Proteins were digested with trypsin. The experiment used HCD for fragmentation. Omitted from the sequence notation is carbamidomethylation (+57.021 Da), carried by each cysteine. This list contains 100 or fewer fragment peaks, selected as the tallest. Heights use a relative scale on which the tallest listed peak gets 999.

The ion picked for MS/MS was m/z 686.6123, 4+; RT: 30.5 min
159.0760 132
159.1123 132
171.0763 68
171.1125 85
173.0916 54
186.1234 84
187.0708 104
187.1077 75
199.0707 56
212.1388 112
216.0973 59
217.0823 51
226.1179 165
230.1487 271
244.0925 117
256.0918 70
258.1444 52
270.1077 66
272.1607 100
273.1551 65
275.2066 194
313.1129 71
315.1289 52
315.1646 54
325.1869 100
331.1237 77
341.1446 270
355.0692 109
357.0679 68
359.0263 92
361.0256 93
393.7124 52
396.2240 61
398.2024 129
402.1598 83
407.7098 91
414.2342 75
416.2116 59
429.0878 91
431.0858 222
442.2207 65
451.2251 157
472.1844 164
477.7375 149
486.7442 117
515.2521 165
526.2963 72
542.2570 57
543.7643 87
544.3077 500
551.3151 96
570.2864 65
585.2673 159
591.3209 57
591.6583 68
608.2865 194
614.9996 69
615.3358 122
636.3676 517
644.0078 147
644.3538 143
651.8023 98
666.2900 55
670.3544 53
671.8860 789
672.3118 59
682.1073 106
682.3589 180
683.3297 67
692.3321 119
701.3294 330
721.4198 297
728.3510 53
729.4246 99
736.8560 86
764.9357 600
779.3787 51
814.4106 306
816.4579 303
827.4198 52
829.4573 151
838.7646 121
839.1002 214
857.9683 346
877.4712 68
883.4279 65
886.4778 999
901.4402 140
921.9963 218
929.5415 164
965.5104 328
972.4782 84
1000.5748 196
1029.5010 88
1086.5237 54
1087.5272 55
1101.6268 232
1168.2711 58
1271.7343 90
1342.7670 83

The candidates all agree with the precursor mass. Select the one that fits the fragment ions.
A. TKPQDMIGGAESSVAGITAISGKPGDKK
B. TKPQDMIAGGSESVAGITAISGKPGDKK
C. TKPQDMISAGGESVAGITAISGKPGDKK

Option C, TKPQDMISAGGESVAGITAISGKPGDKK. Matched b and y ions per candidate: 25 for A, 28 for B and 39 for C.

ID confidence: 99%
Peak identities: [(886.48, "y19 2+"), (671.89, "y14 2+"), (764.94, "y16 2+"), (636.37, "y13 2+"), (544.31, "y5"), (857.97, "y18 2+"), (701.33, "b6"), (965.51, "y21 2+"), (814.41, "b7"), (816.46, "y8"), (721.42, "y15 2+"), (230.15, "b2"), (341.14, "int PQD"), (1101.63, "y11"), (922.00, "y20 2+"), (839.10, "y26 3+ isotope"), (1000.57, "y10"), (275.21, "y2"), (608.29, "b12 2+"), (682.36, "parent-NH3 4+"), (226.12, "int PQ"), (515.25, "b10 2+"), (472.18, "int PQDM"), (929.54, "y9"), (585.27, "int PQDMI"), (451.23, "b8 2+"), (829.46, "y17 2+"), (477.74, "b9-H2O 2+"), (644.01, "y21 3+"), (901.44, "b8"), (159.08, "int SA"), (398.20, "int KPGD"), (615.34, "y20 3+ isotope"), (838.76, "y26 3+"), (692.33, "b14-H2O 2+"), (244.09, "int QD"), (486.74, "b9 2+"), (212.14, "b2-H2O"), (682.11, "parent-H2O 4+"), (187.07, "int GE"), (272.16, "int ISA"), (729.42, "y7"), (651.80, "b13 2+"), (551.32, "y11 2+"), (407.71, "b7 2+"), (1271.73, "y13"), (1029.50, "b10"), (543.76, "b11 2+"), (736.86, "b15 2+"), (171.11, "int VA"), (186.12, "int GK"), (972.48, "b9"), (1342.77, "y14"), (331.12, "int GGES"), (187.11, "y3-NH3 2+"), (526.30, "y5-H2O"), (615.00, "y20 3+"), (591.66, "y19 3+ isotope"), (877.47, "y19-H2O 2+"), (270.11, "int PGD"), (570.29, "b5"), (273.16, "int SGK"), (442.22, "b8-H2O 2+"), (883.43, "b8-H2O"), (216.10, "int SAG"), (591.32, "y19 3+"), (199.07, "int ES-H2O"), (1087.53, "b11 isotope"), (315.16, "int SVAG"), (173.09, "int TA"), (1086.52, "b11"), (315.13, "int AGGE"), (258.14, "int SVA"), (217.08, "int ES")]